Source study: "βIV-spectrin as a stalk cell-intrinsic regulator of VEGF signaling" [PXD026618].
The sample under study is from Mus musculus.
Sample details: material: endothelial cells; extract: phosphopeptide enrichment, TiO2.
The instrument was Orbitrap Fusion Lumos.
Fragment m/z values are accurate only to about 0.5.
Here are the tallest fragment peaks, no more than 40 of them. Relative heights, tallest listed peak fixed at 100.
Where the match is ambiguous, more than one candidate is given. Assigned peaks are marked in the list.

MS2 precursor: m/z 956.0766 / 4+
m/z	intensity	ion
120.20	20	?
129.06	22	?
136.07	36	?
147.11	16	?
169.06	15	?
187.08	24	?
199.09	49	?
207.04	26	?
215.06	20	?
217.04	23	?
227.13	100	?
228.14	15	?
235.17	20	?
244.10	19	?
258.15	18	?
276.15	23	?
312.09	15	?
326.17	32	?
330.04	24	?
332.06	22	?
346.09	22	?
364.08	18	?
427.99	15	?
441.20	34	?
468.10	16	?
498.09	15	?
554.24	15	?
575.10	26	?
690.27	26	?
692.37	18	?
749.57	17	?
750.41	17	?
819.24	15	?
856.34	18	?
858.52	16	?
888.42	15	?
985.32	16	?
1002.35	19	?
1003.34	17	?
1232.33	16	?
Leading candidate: unidentified